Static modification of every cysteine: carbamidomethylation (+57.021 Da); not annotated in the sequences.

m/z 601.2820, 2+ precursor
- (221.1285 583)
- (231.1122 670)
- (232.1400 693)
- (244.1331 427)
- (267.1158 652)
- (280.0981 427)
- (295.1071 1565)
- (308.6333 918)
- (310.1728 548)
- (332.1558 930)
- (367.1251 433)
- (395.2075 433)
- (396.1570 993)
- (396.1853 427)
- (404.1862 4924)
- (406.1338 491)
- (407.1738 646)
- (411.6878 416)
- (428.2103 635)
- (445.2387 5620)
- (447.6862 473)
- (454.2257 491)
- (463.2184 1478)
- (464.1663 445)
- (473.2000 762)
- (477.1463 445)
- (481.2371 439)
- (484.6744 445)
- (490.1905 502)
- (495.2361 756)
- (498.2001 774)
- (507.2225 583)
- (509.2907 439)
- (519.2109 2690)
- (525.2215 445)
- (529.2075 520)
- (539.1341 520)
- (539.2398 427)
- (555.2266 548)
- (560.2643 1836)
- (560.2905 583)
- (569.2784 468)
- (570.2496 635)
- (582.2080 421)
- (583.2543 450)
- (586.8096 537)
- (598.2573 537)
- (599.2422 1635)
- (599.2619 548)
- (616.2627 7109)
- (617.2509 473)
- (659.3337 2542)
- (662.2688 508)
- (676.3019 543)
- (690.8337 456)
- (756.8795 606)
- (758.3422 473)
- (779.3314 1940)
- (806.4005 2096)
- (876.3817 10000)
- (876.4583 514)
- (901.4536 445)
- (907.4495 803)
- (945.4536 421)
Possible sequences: {"M[Oxidation]FTFVDPNSK": "secure, 99%"}
PTMs: oxidation on M1
Chemical formula: C54H80N12O17S
Calculated monoisotopic mass: 1200.5485 Da
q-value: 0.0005
Protein match: Zona pellucida sperm-binding protein 4 (LOC116062580, A0A8D0AUX1)
Position in protein: 417-426
Order not shown by the fragments: M1-F2, P7-K10
Fragment ions: [(445.2387, "y4"), (560.2643, "y5"), (659.3337, "y6"), (806.4005, "y7"), (907.4495, "y8"), (454.2257, "y8^2"), (295.1071, "b2"), (396.1570, "b3"), (428.2103, "y4-NH3"), (231.1122, "b2-CH4SO"), (267.1158, "a2"), (569.2784, "precursor-CH4SO^2"), (463.2184, "internal TFVD")]

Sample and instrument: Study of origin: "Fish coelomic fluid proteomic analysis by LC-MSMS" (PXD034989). Proteolytic enzyme: trypsin. What were the spectra measured on? timsTOF Pro.